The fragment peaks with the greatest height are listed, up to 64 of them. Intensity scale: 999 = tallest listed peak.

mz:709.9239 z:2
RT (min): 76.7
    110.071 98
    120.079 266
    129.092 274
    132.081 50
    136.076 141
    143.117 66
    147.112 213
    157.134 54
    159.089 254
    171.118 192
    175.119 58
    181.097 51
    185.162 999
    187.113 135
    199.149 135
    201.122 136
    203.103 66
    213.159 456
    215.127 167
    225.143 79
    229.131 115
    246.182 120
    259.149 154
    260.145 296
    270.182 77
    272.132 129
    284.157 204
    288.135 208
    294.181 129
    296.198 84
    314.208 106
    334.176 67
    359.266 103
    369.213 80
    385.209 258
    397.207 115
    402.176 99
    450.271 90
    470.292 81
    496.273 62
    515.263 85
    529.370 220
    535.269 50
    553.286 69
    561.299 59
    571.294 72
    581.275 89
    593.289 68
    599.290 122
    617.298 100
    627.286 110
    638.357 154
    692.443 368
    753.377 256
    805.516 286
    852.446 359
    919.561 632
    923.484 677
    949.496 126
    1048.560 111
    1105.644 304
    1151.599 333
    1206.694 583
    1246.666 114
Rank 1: VITWNLYGLLVK
Confidence in the match: confident, 99%
PTMs: none; Chemical formula: C70H111N15O16; Calculated mass: 1417.8333 Da; Precursor error: -0.1 ppm; Explained intensity: 45%; Order not fixed by the main ion series: V1-I2, G8-L9
Identified fragments:
| m/z | ion |
|---|---|
| 136.076 | Y immonium |
| 147.112 | y1 |
| 159.089 | W immonium |
| 185.162 | a2 |
| 213.159 | b2 |
| 246.182 | y2 |
| 288.135 | TW internal |
| 296.198 | b3-H2O |
| 314.208 | b3 |
| 334.176 | LYG internal |
| 359.266 | y3 |
| 402.176 | TWN internal |
| 515.263 | ITWN internal |
| 529.370 | y5 |
| 692.443 | y6 |
| 805.516 | y7 |
| 919.561 | y8 |
| 1105.644 | y9 |
| 1206.694 | y10 |
Probable second peptide in the scan: LGVDIAVDSTGVFK [z=2] - b3 270.182, y2 294.181, b4 385.209, y4 450.271, y7 753.377, y8 852.446, y9 923.484, y11 1151.599

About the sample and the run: Digestion of the proteins employed trypsin.